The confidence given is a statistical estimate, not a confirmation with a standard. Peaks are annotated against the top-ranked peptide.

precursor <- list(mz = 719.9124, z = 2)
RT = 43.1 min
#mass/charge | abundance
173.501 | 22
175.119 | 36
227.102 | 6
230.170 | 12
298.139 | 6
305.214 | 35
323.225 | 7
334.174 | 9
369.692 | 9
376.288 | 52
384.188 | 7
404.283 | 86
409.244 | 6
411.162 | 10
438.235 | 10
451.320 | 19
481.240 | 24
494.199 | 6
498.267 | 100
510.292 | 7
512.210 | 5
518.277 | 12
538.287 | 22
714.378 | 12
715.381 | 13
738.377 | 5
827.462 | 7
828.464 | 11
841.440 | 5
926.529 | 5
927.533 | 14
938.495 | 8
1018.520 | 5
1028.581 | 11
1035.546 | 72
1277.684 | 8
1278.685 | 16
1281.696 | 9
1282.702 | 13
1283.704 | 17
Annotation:
175.12 y1 +R
498.27 y4 +PPE
841.44 y7 +TLE
938.50 y8 +P
1035.55 y9 +P
518.28 y9^2
404.28 b1 +[TMTpro]-V
384.19 y3-NH3
481.24 y4-NH3
1018.52 y9-NH3
376.29 a1
227.10 internal-EP
409.24 internal-PPTL
538.29 internal-PPTLE
305.21 intact tag
Call: [TMTpro]-VPPTLEPPER
Conf.: firm
Other contenders: -
Modifications: a TMTpro tag on the N-terminus; Elemental formula: C59[13C]7H108N14[15N]2O19; Theoretical neutral mass: 1437.8152 Da; Precursor mass error: -3.5 ppm; Cleavages seen: 5 of 9; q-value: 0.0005; Neutral mass: 1437.810 Da; Stretches of unproven order: T4-E6, P7-E9

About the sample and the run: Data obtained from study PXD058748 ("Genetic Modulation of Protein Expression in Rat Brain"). Source species: Rattus norvegicus. Experimental condition: material: whole brain. Enzymatic digestion was performed using trypsin. Instrument: Orbitrap Fusion (fragmentation by HCD).